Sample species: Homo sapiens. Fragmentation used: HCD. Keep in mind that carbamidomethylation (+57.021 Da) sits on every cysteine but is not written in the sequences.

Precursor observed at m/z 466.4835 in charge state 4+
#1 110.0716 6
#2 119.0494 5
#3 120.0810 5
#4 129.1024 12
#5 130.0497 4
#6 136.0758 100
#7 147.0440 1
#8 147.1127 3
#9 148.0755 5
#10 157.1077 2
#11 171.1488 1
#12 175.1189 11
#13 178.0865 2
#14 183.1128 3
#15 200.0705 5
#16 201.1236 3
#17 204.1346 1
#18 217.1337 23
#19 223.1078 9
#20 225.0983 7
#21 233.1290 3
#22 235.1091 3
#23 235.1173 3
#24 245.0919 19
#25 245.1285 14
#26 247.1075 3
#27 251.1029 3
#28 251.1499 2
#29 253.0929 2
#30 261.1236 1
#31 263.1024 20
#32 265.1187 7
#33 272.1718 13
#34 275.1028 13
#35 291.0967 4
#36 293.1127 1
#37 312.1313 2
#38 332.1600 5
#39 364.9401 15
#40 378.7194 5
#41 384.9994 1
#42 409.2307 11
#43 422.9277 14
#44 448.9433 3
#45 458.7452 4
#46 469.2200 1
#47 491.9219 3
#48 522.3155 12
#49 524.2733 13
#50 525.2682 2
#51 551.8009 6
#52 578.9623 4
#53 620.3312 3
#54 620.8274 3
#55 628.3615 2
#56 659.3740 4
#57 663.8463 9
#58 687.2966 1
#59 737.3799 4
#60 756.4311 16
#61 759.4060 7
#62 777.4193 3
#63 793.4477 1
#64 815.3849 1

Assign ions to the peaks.
175.1189 → y1+
272.1718 → y2+
409.2307 → y3+
522.3155 → y4+
659.3740 → y5+
756.4311 → y6+
378.7194 → y6++
551.8009 → y9++
620.3312 → y10++
663.8463 → y11++
737.3799 → y12++
491.9219 → y12+++
524.2733 → y13+++
130.0497 → b1+
293.1127 → b2+
157.1077 → y1-H2O+
275.1028 → b2-H2O+
265.1187 → a2+
217.1337 → int PF-CO
225.0983 → int SH
233.1290 → int YP-CO
235.1091 → int FS
235.1173 → int PH
245.1285 → int PF
251.1499 → int HL
261.1236 → int YP
312.1313 → int SHS
332.1600 → int PFS
469.2200 → int PFSH
687.2966 → int PFSHSM
110.0716 → H immonium
120.0810 → F immonium
136.0758 → Y immonium
620.8274 → y10++ isotope

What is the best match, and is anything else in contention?
[+42.0106]-SYPFSHSMKPHLHPR
Confidence: 99%

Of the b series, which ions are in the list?
b1 and b2.

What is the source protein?
Lysozyme g-like protein 2 (LYG2, Q86SG7), residues 20 to 34.

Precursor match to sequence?
Against the calculated m/z of 466.4834, the error is +0.2 ppm.

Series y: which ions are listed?
y1, y2, y3, y4, y5, y6, y9, y10, y11, y12 and y13.